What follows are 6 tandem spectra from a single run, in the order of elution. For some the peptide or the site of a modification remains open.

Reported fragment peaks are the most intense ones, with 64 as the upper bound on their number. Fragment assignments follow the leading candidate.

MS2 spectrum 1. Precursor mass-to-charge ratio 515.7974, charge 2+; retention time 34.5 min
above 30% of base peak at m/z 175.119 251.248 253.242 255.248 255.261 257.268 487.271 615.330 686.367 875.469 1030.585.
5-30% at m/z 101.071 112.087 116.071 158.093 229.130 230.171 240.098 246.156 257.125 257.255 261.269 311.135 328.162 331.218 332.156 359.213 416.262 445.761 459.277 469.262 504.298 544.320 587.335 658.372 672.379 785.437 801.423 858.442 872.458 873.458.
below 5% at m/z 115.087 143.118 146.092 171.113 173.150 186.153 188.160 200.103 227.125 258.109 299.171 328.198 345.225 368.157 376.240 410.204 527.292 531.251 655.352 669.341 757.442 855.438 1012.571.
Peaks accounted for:
175.119 → y1 +R
246.156 → y2 +A
345.225 → y3 +V
416.262 → y4 +A
544.320 → y5 +Q
672.379 → y6 +Q
359.213 → b1 +[TMT6plex]-E
487.271 → b2 +Q
615.330 → b3 +Q
686.367 → b4 +A
785.437 → b5 +V
158.093 → y1-NH3
229.130 → y2-NH3
328.198 → y3-NH3
527.292 → y5-NH3
655.352 → y6-NH3
469.262 → b2-H2O
669.341 → b4-NH3
331.218 → a1
459.277 → a2
587.335 → a3
658.372 → a4
757.442 → a5
1030.585 → p
299.171 → internal-QAV
328.162 → internal-QQA
101.071 → immonium Q
112.087 → immonium R-NH3
230.171 → whole tag
Putative peptide: [TMT6plex]-EQQAVAR (95%)
Monoisotopic mass: 1029.5770 Da | Intensity explained: 46%

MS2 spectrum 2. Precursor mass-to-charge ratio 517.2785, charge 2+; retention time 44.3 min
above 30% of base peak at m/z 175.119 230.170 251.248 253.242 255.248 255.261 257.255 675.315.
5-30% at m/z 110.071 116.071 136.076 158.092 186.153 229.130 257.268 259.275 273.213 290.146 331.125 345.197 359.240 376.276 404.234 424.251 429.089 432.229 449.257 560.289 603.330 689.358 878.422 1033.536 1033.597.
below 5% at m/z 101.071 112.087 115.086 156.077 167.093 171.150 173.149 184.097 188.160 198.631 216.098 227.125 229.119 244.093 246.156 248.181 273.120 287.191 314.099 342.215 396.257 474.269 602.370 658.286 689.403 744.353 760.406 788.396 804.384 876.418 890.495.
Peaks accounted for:
175.119 → y1 +R
246.156 → y2 +A
359.240 → y3 +L
474.269 → y4 +D
689.358 → y6 +SQ
345.197 → b1 +[TMT6plex]-D
432.229 → b2 +S
560.289 → b3 +Q
675.315 → b4 +D
788.396 → b5 +L
158.092 → y1-NH3
229.130 → y2-NH3
342.215 → y3-NH3
658.286 → b4-NH3
404.234 → a2
760.406 → a5
331.125 → internal-SQD
101.071 → immonium Q
112.087 → immonium R-NH3
230.170 → whole tag
Putative peptide: [TMT6plex]-DSQDLAR (85%)
Monoisotopic mass: 1032.5403 Da | Intensity explained: 33%

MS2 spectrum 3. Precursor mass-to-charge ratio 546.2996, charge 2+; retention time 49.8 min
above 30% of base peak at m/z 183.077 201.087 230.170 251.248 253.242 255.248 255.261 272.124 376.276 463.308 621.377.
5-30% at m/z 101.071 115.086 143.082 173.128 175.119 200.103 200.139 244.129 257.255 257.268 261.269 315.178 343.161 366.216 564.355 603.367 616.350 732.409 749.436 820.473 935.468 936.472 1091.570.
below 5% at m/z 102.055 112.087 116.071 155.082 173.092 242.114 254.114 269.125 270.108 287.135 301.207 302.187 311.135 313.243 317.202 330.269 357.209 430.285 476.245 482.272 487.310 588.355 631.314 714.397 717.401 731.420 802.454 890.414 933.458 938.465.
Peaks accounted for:
376.276 → y1 +K[TMT6plex]
463.308 → y2 +S
564.355 → y3 +T
621.377 → y4 +G
749.436 → y5 +Q
820.473 → y6 +A
201.087 → b2 +[Acetyl]-SA
272.124 → b3 +A
343.161 → b4 +A
603.367 → y4-H2O
302.187 → y4-H2O++
731.420 → y5-H2O
732.409 → y5-NH3
366.216 → y5-H2O++
183.077 → b2-H2O
254.114 → b3-H2O
102.055 → a1
173.092 → a2
244.129 → a3
115.086 → internal-AA-CO
143.082 → internal-AA
200.103 → internal-AQ
269.125 → internal-QGT-H2O
287.135 → internal-QGT
101.071 → immonium Q
230.170 → whole tag
Putative peptide: [Acetyl]-SAAAQGTSK[TMT6plex] (99%)
Monoisotopic mass: 1090.5821 Da | Intensity explained: 57%

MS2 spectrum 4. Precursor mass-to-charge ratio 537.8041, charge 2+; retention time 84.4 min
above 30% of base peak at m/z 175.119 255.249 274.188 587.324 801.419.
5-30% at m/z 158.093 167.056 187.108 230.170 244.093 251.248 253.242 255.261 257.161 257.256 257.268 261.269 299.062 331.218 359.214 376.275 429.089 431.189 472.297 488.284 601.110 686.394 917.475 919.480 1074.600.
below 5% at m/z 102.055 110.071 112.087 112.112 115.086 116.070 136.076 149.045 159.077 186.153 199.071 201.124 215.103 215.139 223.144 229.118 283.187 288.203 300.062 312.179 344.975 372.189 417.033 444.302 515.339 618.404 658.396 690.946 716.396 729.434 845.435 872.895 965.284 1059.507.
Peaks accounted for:
175.119 → y1 +R
274.188 → y2 +V
488.284 → y4 +VD
716.396 → y6 +ID
359.214 → b1 +[TMT6plex]-E
472.297 → b2 +I
587.324 → b3 +D
686.394 → b4 +V
801.419 → b5 +D
158.093 → y1-NH3
257.161 → y2-NH3
372.189 → y3-NH3
331.218 → a1
444.302 → a2
658.396 → a4
1074.600 → p
187.108 → internal-DV-CO
201.124 → internal-ID-CO
215.103 → internal-DV
229.118 → internal-ID
102.055 → immonium E
112.087 → immonium R-NH3
230.170 → whole tag
Putative peptide: [TMT6plex]-EIDVDVR (80%)

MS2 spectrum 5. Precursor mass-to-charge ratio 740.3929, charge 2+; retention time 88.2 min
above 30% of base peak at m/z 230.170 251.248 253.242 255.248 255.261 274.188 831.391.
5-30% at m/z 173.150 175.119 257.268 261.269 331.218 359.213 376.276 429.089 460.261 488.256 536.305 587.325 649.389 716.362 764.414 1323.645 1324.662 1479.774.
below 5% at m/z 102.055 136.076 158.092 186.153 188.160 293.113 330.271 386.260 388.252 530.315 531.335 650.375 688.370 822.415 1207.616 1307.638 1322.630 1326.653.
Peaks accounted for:
376.276 → y1 +K[TMT6plex]
536.305 → y2 +C[Carbamidomethyl]
649.389 → y3 +L
764.414 → y4 +D
359.213 → b1 +[TMT6plex]-E
488.256 → b2 +E
587.325 → b3 +V
716.362 → b4 +E
831.391 → b5 +D
331.218 → a1
460.261 → a2
688.370 → a4
1479.774 → p
102.055 → immonium E
230.170 → whole tag
Putative peptide: [TMT6plex]-EEVEDLC[Carbamidomethyl]K[TMT6plex] (95%)
Monoisotopic mass: 1478.7692 Da | Intensity explained: 29%

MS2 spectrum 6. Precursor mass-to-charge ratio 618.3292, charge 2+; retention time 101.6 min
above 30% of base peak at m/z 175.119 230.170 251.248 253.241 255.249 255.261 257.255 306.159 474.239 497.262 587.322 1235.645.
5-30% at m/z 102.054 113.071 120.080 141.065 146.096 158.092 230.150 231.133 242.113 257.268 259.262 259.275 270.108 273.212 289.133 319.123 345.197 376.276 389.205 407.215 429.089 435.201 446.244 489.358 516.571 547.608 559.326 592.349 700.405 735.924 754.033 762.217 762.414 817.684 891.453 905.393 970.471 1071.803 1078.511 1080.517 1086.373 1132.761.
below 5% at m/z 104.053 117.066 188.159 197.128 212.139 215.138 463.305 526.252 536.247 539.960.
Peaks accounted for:
175.119 → y1 +R
306.159 → y2 +M
435.201 → y3 +E
536.247 → y4 +T
762.414 → y6 +IL
891.453 → y7 +E
345.197 → b1 +[TMT6plex]-D
474.239 → b2 +E
587.322 → b3 +I
700.405 → b4 +L
158.092 → y1-NH3
289.133 → y2-NH3
446.244 → a2
559.326 → a3
1235.645 → p
102.054 → immonium E
104.053 → immonium M
230.170 → whole tag
Putative peptide: [TMT6plex]-DEILTEMR (95%)
Monoisotopic mass: 1234.6430 Da | Intensity explained: 36%

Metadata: The material is from Cyprinodon variegatus. Experimental condition: run type: fraction series; material: liver; sex: male; TMT mix: 5 ethinyl estradiol 100 ng/L pools and 5 solvent control (DMSO) pools; time: 7 days exposure. Digested with trypsin. These spectra were measured on LTQ Orbitrap Elite.